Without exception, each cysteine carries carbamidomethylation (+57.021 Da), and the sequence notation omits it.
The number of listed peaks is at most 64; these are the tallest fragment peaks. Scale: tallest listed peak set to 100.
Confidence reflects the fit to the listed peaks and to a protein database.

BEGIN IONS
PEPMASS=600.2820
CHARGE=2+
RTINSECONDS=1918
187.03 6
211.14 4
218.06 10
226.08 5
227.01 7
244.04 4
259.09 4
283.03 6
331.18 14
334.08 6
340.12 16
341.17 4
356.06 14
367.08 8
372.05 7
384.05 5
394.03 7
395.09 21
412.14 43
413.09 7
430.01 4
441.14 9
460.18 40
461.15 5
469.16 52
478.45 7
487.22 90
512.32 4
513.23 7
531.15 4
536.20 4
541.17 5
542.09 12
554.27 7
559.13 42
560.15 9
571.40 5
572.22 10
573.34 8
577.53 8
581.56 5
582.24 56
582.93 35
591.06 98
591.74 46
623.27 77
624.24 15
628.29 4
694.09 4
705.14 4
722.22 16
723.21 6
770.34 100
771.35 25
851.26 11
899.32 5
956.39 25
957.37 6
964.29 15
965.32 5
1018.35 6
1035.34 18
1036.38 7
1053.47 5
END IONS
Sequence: ENGEFYELAK - 99%
PTMs: none
Calculated mass: 1198.5506 Da
Precursor mass error: -1.0 ppm
Explained intensity: 53%
Cleavages seen: 7 of 9
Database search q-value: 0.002
Observed mass: 1198.549 Da
Order not shown by the fragments: E1-N2, A9-K10
Peak labels: y6 (770.34) | prec-H2O(2+) (591.06) | y5 (623.27) | b4-H2O (412.14) | b5-H2O (559.13) | y4 (460.18) | y8 (956.39) | y6+i (771.35) | b9-H2O (1035.34) | b6-H2O (722.22) | y5+i (624.24) | b8-H2O (964.29) | y3 (331.18) | b7-H2O (851.26) | y2 (218.06) | y7-H2O(2+) (441.14) | b2-NH3 (227.01) | y8+i (957.37) | b3-H2O (283.03) | b2-H2O (226.08) | y7 (899.32) | y4+i (461.15) | b4 (430.01) | b2 (244.04)

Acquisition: Recorded for this sample: run type: standard; material: synthetic tryptic peptide pool. Setup: Orbitrap Fusion ETD, CID. Fragment tolerance: 0.5 m/z. Material: synthetic peptides.